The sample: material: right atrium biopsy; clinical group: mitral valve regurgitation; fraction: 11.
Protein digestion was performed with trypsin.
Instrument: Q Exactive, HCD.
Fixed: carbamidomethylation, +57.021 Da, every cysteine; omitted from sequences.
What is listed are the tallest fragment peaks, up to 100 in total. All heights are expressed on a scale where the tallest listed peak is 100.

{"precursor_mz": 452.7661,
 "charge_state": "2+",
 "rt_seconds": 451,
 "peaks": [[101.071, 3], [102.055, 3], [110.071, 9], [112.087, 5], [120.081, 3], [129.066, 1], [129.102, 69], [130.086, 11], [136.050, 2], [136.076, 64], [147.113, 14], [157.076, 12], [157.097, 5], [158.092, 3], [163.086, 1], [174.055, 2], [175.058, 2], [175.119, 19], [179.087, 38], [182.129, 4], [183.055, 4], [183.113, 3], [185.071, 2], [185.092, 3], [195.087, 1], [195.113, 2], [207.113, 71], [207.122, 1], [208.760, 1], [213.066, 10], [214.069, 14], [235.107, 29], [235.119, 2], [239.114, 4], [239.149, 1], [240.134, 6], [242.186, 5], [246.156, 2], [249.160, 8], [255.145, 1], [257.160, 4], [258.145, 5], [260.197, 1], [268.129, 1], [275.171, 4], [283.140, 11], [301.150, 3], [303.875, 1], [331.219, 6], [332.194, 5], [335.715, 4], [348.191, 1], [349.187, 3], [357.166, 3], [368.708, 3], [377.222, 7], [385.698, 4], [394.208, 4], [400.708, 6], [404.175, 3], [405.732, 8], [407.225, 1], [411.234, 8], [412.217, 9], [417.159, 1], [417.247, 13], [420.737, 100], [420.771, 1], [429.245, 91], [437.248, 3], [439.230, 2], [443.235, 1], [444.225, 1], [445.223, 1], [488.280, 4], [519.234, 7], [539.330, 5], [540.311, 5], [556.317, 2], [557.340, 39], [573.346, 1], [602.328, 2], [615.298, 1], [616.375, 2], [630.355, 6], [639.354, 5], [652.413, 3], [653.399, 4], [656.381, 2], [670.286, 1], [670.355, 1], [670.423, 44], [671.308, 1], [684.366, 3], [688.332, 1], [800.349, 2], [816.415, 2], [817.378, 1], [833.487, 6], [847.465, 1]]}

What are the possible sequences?
AYIKPGQK, probability 99%

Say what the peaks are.
imm Q (101.071) | y1-H2O (129.102) | y1-NH3 (130.086) | imm Y (136.076) | y1 (147.113) | a2 (207.113) | b2 (235.107) | int IK (242.186) | y2-H2O (257.160) | y2-NH3 (258.145) | y2 (275.171) | int PGQ (283.140) | y3 (332.194) | y6(2+) (335.715) | b3 (348.191) | y4-H2O (411.234) | y4-NH3 (412.217) | y7(2+) (417.247) | y4 (429.245) | y5-NH3 (540.311) | b5-NH3 (556.317) | y5 (557.340) | b6 (630.355) | y6-NH3 (653.399) | y6 (670.423) | y7 (833.487)

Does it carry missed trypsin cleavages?
The peptide contains none.

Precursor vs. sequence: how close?
Expected m/z 452.7662; deviation -0.2 ppm.

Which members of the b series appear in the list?
b2, b3 and b6.

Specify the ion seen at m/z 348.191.
m/z 348.191 is assigned as b3, that is, the first 3 residues (AYI), charge 1+.